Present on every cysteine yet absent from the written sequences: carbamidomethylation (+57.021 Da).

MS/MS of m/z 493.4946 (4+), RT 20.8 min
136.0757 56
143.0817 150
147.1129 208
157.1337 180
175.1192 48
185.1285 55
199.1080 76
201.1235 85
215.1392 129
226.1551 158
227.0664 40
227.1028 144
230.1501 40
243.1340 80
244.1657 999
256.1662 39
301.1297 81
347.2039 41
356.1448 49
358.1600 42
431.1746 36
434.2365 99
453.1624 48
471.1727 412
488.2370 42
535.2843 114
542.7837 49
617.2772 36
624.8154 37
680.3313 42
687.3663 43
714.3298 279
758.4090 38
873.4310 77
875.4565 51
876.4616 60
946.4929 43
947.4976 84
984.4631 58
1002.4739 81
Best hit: AAIEDAKKEEATPEEDPK
Assignment confidence: 90%
Alternative assignments: none in contention
Modified residues: none; Bond coverage: 7 of 17; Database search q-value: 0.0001; Protein's organism: Sparus aurata
Annotation: 244.1657 [y2] | 471.1727 [int PEED] | 714.3298 [y6] | 147.1129 [y1] | 226.1551 [y2-H2O] | 143.0817 [b2] | 356.1448 [int PEE] | 488.2370 [y4] | 358.1600 [int IED] | 256.1662 [b3] | 617.2772 [y5] | 431.1746 [int EEAT]

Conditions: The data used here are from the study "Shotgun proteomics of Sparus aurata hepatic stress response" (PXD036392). Organism(s): Sparus aurata. Experimental condition: material: liver; trial: overcrowding; time: 54 days. Proteins were subjected to digestion with trypsin. Measurements were performed with Q Exactive as the instrument.